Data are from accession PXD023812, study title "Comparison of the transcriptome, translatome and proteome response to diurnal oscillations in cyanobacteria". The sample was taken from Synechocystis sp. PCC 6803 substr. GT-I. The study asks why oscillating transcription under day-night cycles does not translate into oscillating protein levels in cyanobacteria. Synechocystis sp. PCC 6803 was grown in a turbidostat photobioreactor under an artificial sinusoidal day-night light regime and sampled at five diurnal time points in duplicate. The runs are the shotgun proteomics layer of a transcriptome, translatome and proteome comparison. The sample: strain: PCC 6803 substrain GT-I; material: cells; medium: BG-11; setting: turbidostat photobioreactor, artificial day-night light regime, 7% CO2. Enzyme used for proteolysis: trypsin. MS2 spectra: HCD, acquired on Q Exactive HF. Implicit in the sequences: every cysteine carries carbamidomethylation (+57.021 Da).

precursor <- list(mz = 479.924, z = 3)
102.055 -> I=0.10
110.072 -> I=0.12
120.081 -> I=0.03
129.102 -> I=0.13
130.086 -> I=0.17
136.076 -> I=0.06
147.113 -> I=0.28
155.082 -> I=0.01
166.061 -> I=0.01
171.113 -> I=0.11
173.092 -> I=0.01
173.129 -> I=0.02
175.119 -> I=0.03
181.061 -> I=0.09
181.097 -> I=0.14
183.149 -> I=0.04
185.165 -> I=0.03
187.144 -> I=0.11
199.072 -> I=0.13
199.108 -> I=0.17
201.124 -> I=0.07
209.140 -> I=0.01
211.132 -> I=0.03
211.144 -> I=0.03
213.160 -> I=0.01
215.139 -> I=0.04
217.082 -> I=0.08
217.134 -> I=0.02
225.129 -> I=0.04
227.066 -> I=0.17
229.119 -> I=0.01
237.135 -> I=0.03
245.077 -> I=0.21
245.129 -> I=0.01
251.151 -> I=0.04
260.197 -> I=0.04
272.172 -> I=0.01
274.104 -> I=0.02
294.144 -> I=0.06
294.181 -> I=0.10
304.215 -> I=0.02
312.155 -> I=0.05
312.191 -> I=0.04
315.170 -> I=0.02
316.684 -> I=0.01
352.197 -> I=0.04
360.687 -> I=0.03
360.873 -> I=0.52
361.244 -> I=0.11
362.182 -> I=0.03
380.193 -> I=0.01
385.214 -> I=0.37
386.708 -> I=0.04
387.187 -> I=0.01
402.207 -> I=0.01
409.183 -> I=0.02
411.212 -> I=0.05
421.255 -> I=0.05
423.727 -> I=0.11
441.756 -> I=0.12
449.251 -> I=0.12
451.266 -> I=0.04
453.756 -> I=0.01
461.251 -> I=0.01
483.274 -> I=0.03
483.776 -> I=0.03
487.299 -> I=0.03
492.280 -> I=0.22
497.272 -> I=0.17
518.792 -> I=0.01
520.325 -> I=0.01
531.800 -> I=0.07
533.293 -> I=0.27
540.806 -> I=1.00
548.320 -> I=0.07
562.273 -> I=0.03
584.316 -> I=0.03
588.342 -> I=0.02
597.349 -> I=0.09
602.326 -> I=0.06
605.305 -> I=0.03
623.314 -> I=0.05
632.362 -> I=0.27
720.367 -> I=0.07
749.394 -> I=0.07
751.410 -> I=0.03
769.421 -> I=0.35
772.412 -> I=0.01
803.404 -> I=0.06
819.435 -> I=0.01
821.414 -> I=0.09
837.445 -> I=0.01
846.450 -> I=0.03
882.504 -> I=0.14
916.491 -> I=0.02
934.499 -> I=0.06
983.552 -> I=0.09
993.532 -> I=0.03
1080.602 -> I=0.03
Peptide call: EDLPTIHVGDTIK
How sure: secure
Theoretical neutral mass: 1436.7511 Da
Species: Synechocystis sp.
Measured neutral mass: 1436.750 Da
Order not shown by the fragments: E1-D2, G9-D10
Matched peaks:
102.055  a1
110.072  immonium H
129.102  y1-H2O
130.086  y1-NH3
147.113  y1
171.113  PT-CO internal
181.097  PT-H2O internal
183.149  LP-CO internal
187.144  TI-CO internal
199.108  PT internal
201.124  DL-CO internal
209.140  HV-CO internal
211.144  LP internal
215.139  TI internal
217.082  a2
227.066  b2-H2O
229.119  DL internal
237.135  HV internal
245.077  b2
251.151  IH internal
260.197  y2
274.104  GDT internal
294.181  LPT-H2O internal
312.191  LPT internal
316.684  y6++
352.197  TIH internal
360.873  y10+++
361.244  y3
385.214  y7++
387.187  GDTI internal
409.183  HVGD internal
441.756  y8++
449.251  PTIH internal
451.266  TIHV internal
483.274  y9-H2O++
483.776  y9-H2O++ 13C
492.280  y9++
531.800  y10-H2O++
533.293  y5
540.806  y10++
548.320  PTIHV internal
588.342  y11-H2O++
597.349  y11++
632.362  y6
751.410  y7-H2O
769.421  y7
882.504  y8
983.552  y9
1080.602  y10